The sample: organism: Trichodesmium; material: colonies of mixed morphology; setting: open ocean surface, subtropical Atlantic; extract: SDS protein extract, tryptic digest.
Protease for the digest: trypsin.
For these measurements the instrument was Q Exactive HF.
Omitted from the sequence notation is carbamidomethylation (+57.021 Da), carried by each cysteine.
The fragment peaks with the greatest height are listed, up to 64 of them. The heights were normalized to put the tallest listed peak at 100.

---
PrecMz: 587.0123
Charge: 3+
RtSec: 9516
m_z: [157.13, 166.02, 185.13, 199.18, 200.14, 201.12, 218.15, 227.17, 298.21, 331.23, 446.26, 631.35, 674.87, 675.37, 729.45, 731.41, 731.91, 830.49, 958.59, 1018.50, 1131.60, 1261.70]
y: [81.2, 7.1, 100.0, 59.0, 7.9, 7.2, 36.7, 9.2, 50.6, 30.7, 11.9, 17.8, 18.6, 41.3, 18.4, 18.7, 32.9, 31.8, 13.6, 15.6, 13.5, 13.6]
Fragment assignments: {"y2 +AK": 218.15, "y3 +L": 331.23, "y4 +D": 446.26, "y7 +GLI": 729.45, "y8 +T": 830.49, "y9 +K": 958.59, "y12 +TSD": 1261.70, "y12(2+)": 631.35, "y13(2+) +S": 674.87, "y14(2+) +L": 731.41, "b2 +LA": 185.13, "b3 +L": 298.21, "y2-H2O": 200.14, "y2-NH3": 201.12, "a2": 157.13, "internal LL-CO": 199.18, "internal LL": 227.17, "y14(2+) 13C": 731.91}
Interpretation: LALLSTSDKTGLIDLAK
Reliability: 0.99
Alternatives: none
Monoisotopic mass: 1758.0139 Da
Mass error: +0.7 ppm
Intensity explained: 88%
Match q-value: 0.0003
Measured neutral mass: 1758.015 Da